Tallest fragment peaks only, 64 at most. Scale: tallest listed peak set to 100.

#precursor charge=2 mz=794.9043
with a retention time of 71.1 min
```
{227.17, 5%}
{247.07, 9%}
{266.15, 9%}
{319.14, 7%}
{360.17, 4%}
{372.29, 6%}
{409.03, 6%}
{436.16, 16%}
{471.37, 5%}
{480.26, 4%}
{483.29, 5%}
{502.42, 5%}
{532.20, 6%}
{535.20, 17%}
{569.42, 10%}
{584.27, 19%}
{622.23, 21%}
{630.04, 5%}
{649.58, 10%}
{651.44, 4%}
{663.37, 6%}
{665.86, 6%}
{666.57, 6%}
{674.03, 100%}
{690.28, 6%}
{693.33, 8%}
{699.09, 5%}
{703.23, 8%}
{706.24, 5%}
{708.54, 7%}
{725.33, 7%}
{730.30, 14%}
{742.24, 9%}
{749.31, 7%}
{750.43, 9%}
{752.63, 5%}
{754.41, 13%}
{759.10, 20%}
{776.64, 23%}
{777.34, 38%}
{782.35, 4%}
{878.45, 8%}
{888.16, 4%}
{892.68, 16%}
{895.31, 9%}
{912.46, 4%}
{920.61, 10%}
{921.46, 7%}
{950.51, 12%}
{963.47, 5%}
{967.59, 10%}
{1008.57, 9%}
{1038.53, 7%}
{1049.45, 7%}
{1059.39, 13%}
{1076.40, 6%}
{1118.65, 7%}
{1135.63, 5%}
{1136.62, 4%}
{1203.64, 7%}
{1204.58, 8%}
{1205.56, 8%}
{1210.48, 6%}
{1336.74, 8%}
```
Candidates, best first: {"ELPISENLASVNM[+15.9949]R": "99%"}
Chemical formula: C66H113N19O24S
Theoretical neutral mass: 1587.7927 Da
Mass error: +0.9 ppm
Taxon: Bacillus subtilis
Measured neutral mass: 1587.794 Da
Peak labels:
```
{227.17, 5%} [unassigned]
{247.07, 9%} [unassigned]
{266.15, 9%} [unassigned]
{319.14, 7%} [unassigned]
{360.17, 4%} [unassigned]
{372.29, 6%} [unassigned]
{409.03, 6%} [unassigned]
{436.16, 16%} [y3]
{471.37, 5%} [unassigned]
{480.26, 4%} [unassigned]
{483.29, 5%} [unassigned]
{502.42, 5%} [unassigned]
{532.20, 6%} [unassigned]
{535.20, 17%} [y4]
{569.42, 10%} [unassigned]
{584.27, 19%} [unassigned]
{622.23, 21%} [y5]
{630.04, 5%} [unassigned]
{649.58, 10%} [unassigned]
{651.44, 4%} [b6-H2O]
{663.37, 6%} [unassigned]
{665.86, 6%} [unassigned]
{666.57, 6%} [unassigned]
{674.03, 100%} [y12 2+]
{690.28, 6%} [unassigned]
{693.33, 8%} [y6]
{699.09, 5%} [unassigned]
{703.23, 8%} [unassigned]
{706.24, 5%} [unassigned]
{708.54, 7%} [unassigned]
{725.33, 7%} [unassigned]
{730.30, 14%} [y13 2+]
{742.24, 9%} [unassigned]
{749.31, 7%} [unassigned]
{750.43, 9%} [unassigned]
{752.63, 5%} [unassigned]
{754.41, 13%} [unassigned]
{759.10, 20%} [unassigned]
{776.64, 23%} [unassigned]
{777.34, 38%} [unassigned]
{782.35, 4%} [unassigned]
{878.45, 8%} [b8-H2O]
{888.16, 4%} [unassigned]
{892.68, 16%} [unassigned]
{895.31, 9%} [unassigned]
{912.46, 4%} [unassigned]
{920.61, 10%} [y8]
{921.46, 7%} [y8 iso1]
{950.51, 12%} [b9-NH3]
{963.47, 5%} [unassigned]
{967.59, 10%} [b9]
{1008.57, 9%} [unassigned]
{1038.53, 7%} [unassigned]
{1049.45, 7%} [y9]
{1059.39, 13%} [unassigned]
{1076.40, 6%} [unassigned]
{1118.65, 7%} [y10-H2O]
{1135.63, 5%} [b11-H2O]
{1136.62, 4%} [unassigned]
{1203.64, 7%} [unassigned]
{1204.58, 8%} [unassigned]
{1205.56, 8%} [unassigned]
{1210.48, 6%} [unassigned]
{1336.74, 8%} [unassigned]
```

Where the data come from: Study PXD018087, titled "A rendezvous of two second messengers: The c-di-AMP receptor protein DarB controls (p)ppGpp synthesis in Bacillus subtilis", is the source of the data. Source species: Bacillus subtilis subsp. subtilis str. 168. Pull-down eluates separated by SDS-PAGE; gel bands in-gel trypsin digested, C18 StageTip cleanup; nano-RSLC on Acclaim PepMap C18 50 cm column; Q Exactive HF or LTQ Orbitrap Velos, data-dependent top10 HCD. Sample details: strain: 168; material: affinity pull-down eluate; extract: SDS-PAGE gel band, in-gel trypsin digest. The proteins were cleaved with trypsin. The data were collected using CID fragmentation. Expect fragment mass errors of up to 0.5 m/z.